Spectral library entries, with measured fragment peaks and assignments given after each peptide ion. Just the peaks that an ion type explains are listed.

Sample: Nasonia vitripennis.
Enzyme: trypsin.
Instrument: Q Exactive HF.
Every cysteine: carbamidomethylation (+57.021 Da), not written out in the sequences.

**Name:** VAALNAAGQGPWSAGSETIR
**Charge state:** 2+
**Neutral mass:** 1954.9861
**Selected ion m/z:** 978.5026
	171.112	17 "b2"
	175.119	17 "y1"
	186.088	5 "internal NA"
	197.128	7 "internal TI-18"
	215.138	5 "internal TI"
	228.133	7 "internal LN"
	242.149	43 "b3"
	257.123	7 "internal NAA"
	299.171	14 "internal ALN"
	327.239	9 "a4"
	355.233	6 "b4"
	370.208	13 "internal AALN"
	389.250	12 "y3"
	452.250	16 "b5-17"
	469.278	8 "b5"
	518.292	6 "y4"
	523.289	18 "b6-17"
	540.313	15 "b6"
	594.327	10 "b7-17"
	605.325	7 "y5"
	611.355	8 "b7"
	662.345	33 "y6"
	733.384	22 "y7"
	779.408	5 "b9-17"
	796.436	7 "b9"
	820.414	23 "y8"
	853.446	9 "b10"
	857.921	5 "y17^2+"
	1103.545	48 "y10"
	1160.567	100 "y11"
	1271.606	7 "y12-17"
	1288.624	23 "y12"
	1328.625	8 "y13-17"
	1345.648	90 "y13"
	1416.683	60 "y14"
	1487.721	30 "y15"
	1584.730	5 "y16-17"
	1601.765	27 "y16"
Match probability: 99%

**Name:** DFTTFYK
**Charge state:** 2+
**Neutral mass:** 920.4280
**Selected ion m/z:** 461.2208
	74.060	2 "immonium T"
	84.081	10 "immonium K-17"
	88.040	7 "a1"
	120.081	43 "immonium F"
	129.102	15 "y1-18"
	130.086	8 "y1-17"
	136.075	9 "immonium Y"
	147.112	16 "y1"
	185.091	3 "internal TT-18"
	203.102	1 "internal TT"
	221.127	4 "internal FT-28"
	235.107	100 "a2"
	249.122	3 "internal FT"
	263.102	11 "b2"
	310.175	20 "y2"
	332.160	11 "internal FTT-18"
	346.139	1 "b3-18"
	350.170	6 "internal FTT"
	452.214	3 "parent-18^2+"
	457.241	10 "y3"
	558.292	11 "y4"
	641.323	1 "y5-18"
	659.337	31 "y5"
Match probability: 99%